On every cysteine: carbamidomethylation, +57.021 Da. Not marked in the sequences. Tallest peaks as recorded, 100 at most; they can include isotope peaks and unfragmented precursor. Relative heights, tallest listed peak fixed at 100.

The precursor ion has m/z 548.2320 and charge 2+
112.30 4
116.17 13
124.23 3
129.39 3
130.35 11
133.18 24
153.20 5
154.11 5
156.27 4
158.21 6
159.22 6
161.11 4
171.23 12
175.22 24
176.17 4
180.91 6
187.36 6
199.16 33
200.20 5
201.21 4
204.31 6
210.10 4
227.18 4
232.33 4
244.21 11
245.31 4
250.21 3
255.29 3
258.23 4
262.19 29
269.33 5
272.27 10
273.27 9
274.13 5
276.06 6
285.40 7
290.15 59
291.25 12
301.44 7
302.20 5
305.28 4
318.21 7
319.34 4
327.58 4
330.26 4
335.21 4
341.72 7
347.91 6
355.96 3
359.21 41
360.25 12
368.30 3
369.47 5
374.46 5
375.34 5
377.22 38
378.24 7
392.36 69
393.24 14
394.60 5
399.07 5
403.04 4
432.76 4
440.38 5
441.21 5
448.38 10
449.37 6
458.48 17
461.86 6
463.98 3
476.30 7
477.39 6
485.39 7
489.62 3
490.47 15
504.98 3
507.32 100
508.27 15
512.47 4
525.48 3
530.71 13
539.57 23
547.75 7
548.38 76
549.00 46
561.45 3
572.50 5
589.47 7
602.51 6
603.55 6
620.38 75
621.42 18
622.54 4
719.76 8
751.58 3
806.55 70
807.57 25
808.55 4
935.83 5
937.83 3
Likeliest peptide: CESVIN(deam)GCR
ID confidence: confident
Elemental formula: C41H70N14O17S2; Theoretical neutral mass: 1094.4485 Da; Share of listed intensity explained: 54%; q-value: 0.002; Source protein: Neurogenic locus notch homolog protein 1 (Notch1, Q01705); Protein positions: 1304-1312; Organism: Mus musculus
Marked peaks:
175.22	y1+
335.21	y2+
392.36	y3+
507.32	y4+
620.38	y5+
806.55	y7+
290.15	b2+
377.22	b3+
476.30	b4+
158.21	y1-NH3+
318.21	y2-NH3+
272.27	b2-H2O+
359.21	b3-H2O+
133.18	a1+
262.19	a2+
539.57	prec-H2O++
360.25	b3-H2O+ isotope
378.24	b3+ isotope
393.24	y3+ isotope
508.27	y4+ isotope
621.42	y5+ isotope
807.57	y7+ isotope

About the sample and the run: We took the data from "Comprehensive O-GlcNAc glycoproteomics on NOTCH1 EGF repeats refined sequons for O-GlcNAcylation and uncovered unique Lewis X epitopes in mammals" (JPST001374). Organism of origin: Mus musculus. Recorded for this sample: genotype: EOGT and FUT2 overexpression. The digest was prepared with trypsin. Note that the data were acquired on Orbitrap Fusion with HCD fragmentation. Fragment masses are of low resolution, good to about 0.5 m/z.